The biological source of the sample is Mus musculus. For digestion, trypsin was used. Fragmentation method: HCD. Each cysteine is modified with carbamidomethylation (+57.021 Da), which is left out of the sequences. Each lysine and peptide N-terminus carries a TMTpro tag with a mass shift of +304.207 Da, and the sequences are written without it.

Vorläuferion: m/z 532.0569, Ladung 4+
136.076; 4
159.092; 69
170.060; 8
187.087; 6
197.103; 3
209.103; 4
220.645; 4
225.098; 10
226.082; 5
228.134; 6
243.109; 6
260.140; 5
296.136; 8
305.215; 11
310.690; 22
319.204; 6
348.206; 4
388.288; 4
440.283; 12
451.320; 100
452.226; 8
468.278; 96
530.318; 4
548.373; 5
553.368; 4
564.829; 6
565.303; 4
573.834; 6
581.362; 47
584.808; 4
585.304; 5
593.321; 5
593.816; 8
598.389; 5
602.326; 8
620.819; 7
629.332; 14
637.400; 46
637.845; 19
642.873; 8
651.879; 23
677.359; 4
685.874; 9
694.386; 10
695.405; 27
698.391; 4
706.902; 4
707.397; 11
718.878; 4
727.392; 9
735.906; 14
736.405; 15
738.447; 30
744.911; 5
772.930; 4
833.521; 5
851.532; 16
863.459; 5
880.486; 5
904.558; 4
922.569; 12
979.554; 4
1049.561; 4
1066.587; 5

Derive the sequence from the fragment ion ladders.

Precursor m/z = 532.0569, charge = 4+, neutral mass = 2124.198 Da.

We read the y series from the C-terminus, starting from water plus a proton (19.018):
y1 451.320: +432.302 = K(+304.21)
y2 637.400: +186.080 = W
y3 738.447: +101.047 = T
y4 851.532: +113.085 = L/I
y5 922.569: +71.037 = A
MH+ exceeds the last y ion by 1202.64, corresponding to a gap, left open

b-ion series, N-terminus onward, starting at 1.007 (a proton):
b1 468.278: +467.271 = Y with the terminal +304.21
b2 581.362: +113.084 = L/I
b3 695.405: +114.043 = N
b5 880.486: +185.081 = a gap (could be A + N, or G + Q, in either order)
b6 979.554: +99.068 = V
b7 1066.587: +87.033 = S

From b 1066.587, y 922.569 and the neutral mass: 137.06 = H

What the steps support is YLN<185.081>VSHALTWK; they leave the rest open. Each L may be isoleucine.

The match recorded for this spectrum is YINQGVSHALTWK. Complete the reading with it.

QG accounts for the 185.081 gap (calc. 185.080).
Whole peptide: calculated 2124.198 Da, measured 2124.198.

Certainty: 99%
Fragment annotation: 136.076 = Y immonium, 159.092 = W immonium, 197.103 = internal SH-CO, 209.103 = internal HA, 225.098 = internal SH, 228.134 = internal IN, 243.109 = internal NQ, 296.136 = internal SHA, 305.215 = cleaved tag, 310.690 = y2-NH3 2+, 319.204 = y2 2+, 440.283 = a1, 451.320 = y1, 468.278 = b1, 530.318 = y6 2+, 553.368 = a2, 564.829 = y7-H2O 2+, 573.834 = y7 2+, 581.362 = b2, 593.321 = b8-H2O 2+, 593.816 = b8-NH3 2+, 602.326 = b8 2+, 629.332 = b9-NH3 2+, 637.400 = y2, 637.845 = b9 2+, 642.873 = y9-H2O 2+, 651.879 = y9 2+, 685.874 = b10-NH3 2+, 694.386 = b10 2+, 695.405 = b3, 706.902 = y10-H2O 2+, 707.397 = y10-NH3 2+, 735.906 = b11-H2O 2+, 736.405 = b11-H2O 2+ M+1, 738.447 = y3, 744.911 = b11 2+, 772.930 = y11 2+, 833.521 = y4-H2O, 851.532 = y4, 863.459 = b5-NH3, 880.486 = b5, 904.558 = y5-H2O, 922.569 = y5, 979.554 = b6, 1049.561 = b7-NH3, 1066.587 = b7